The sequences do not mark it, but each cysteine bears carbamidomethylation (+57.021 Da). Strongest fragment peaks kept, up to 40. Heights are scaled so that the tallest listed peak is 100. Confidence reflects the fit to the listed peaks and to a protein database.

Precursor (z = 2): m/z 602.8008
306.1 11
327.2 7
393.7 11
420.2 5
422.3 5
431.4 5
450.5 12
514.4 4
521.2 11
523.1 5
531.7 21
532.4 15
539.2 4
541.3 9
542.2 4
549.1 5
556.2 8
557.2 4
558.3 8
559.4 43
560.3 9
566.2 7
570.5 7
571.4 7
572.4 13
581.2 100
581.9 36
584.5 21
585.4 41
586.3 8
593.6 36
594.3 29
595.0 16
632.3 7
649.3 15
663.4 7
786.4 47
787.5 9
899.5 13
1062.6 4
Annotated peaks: [(786.4, "y7+"), (593.6, "precursor-H2O++"), (531.7, "y9++"), (649.3, "y6+"), (899.5, "y8+"), (450.5, "y8++"), (306.1, "b2+"), (521.2, "y5+"), (393.7, "y7++"), (787.5, "y7+ isotope"), (556.2, "b4+"), (632.3, "y6-NH3+"), (420.2, "y4+"), (539.2, "b4-NH3+"), (1062.6, "y9+")]
Candidate: (carb)-VYLHQTASDK
Confidence: 75%
Other candidates: n/a
Measured neutral mass: 1203.587 Da

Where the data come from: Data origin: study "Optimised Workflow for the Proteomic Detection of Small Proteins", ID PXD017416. The biological material was derived from Bacillus subtilis subsp. subtilis str. 168. Digestion protease: trypsin. Peptides were fragmented with CID. Fragment m/z values are accurate only to about 0.5.